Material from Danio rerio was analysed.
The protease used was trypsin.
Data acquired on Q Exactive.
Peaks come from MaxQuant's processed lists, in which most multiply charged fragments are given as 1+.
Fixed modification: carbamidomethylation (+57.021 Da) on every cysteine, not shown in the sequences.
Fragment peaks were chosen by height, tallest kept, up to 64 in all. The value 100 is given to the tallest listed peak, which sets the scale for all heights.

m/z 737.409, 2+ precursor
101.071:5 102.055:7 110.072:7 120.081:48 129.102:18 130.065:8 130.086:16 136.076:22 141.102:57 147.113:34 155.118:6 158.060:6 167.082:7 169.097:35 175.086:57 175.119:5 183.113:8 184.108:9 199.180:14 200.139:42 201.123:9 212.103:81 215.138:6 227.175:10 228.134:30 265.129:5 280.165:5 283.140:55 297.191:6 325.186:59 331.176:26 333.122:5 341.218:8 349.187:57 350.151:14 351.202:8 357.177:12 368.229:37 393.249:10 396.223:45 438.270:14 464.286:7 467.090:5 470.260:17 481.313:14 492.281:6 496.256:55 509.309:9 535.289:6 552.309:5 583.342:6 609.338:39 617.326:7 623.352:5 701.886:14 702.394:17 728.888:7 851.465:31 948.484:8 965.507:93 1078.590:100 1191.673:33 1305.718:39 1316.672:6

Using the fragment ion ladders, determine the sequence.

Given a precursor m/z of 737.409 and a charge of 2+, the neutral mass equals 1472.803 Da.

The y ions, taken from the C-terminus, build up from water plus a proton (19.018):
y1 147.113: +128.095 = K
y? 349.187: +202.074 = a gap, perhaps A + M, or D + S
y? 496.256: +147.069 = F
y? 609.338: +113.082 = L/I
y? 851.465: +242.127 = a gap, perhaps E + L/I, or K + N
y? 965.507: +114.042 = N
y? 1078.590: +113.083 = L/I
y? 1191.673: +113.083 = L/I
y? 1305.718: +114.045 = N
From the final y ion to the full peptide (MH+): 168.09 = a gap, perhaps A + P

The b ions, taken from the N-terminus, build up from a proton (1.007):
b2 169.097: +168.090 = a gap, perhaps A + P
b3 283.140: +114.043 = N
b4 396.223: +113.083 = L/I
b5 509.309: +113.086 = L/I
b6 623.352: +114.043 = N

That gives (168.090 Da)NLLN(242.127 Da)LF(202.074 Da)K; these steps do not settle the rest. Leu and Ile weigh the same, so both are written L.

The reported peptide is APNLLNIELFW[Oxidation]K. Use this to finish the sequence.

The gap of 168.090 is AP, calculated 168.090.
The gap of 242.127 is IE, calculated 242.127.
The gap of 202.074 is W[Oxidation], calculated 202.074.
Whole peptide: calculated 1472.803 Da, measured 1472.803.

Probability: 0.90
Explained peaks: [(102.055, "imm(E)"), (120.081, "imm(F)"), (129.102, "y1-H2O"), (130.086, "y1-NH3"), (141.102, "a2"), (147.113, "y1"), (169.097, "b2"), (184.108, "internal PN-CO"), (199.180, "internal LL-CO"), (200.139, "internal NL-CO"), (212.103, "internal PN"), (227.175, "internal LL"), (228.134, "internal NL"), (265.129, "b3-H2O"), (283.140, "b3"), (325.186, "internal PNL"), (331.176, "y2-H2O"), (341.218, "internal NLL"), (349.187, "y2"), (350.151, "internal FW[Oxidation]"), (357.177, "internal NIE"), (368.229, "a4"), (396.223, "b4"), (438.270, "internal PNLL"), (470.260, "internal LNIE"), (481.313, "a5"), (492.281, "b5-NH3"), (496.256, "y3"), (509.309, "b5"), (609.338, "y4"), (623.352, "b6"), (701.886, "y11 2+"), (702.394, "y11 2+ isotope"), (728.888, "parent-NH3 2+"), (851.465, "y6"), (948.484, "y7-NH3"), (965.507, "y7"), (1078.590, "y8"), (1191.673, "y9"), (1305.718, "y10")]